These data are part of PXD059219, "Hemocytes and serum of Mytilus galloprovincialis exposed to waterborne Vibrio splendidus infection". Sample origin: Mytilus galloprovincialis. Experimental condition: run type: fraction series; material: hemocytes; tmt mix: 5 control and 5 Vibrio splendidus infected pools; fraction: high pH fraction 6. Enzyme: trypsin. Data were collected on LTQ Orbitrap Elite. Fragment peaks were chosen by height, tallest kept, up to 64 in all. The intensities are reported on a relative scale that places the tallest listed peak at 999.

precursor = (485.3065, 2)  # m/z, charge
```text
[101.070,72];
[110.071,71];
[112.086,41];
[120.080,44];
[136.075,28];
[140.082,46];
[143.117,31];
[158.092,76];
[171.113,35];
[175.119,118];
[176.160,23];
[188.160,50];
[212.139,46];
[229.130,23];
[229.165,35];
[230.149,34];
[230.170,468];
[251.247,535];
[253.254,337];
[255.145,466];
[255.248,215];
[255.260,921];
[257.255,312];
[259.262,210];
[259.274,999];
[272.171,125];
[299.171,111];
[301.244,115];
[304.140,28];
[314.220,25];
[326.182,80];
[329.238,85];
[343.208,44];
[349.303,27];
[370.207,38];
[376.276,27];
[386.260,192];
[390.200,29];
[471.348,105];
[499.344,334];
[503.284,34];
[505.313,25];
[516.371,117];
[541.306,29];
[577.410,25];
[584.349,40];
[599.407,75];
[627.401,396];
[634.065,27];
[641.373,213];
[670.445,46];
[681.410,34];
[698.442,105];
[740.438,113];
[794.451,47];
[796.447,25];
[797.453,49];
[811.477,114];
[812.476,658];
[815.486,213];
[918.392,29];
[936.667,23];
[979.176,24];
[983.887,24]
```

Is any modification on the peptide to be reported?
Yes. To be listed: a TMT 6/10/11-plex tag on the N-terminus.

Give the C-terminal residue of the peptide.
R, arginine.

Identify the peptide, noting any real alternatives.
(tmt)-VGLQAPR (confidence 99%)

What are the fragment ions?
mz,ion
175.119,y1
272.171,y2
343.208,y3
584.349,y5
641.373,y6
329.238,b1
386.260,b2
499.344,b3
627.401,b4
698.442,b5
158.092,y1-NH3
255.145,y2-NH3
326.182,y3-NH3
681.410,b5-NH3
301.244,a1
471.348,a3
599.407,a4
670.445,a5
299.171,internal GLQ
370.207,internal GLQA
101.070,immonium Q
112.086,immonium R-NH3
230.170,cleaved tag

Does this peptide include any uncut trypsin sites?
No missed cleavages.

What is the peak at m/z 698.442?
m/z 698.442 represents b5, namely the first 5 residues (VGLQA), charge 1+.

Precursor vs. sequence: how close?
theoretical_mz=485.3058; error=+1.5 ppm.

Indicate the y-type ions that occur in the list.
y1, y2, y3, y5 and y6.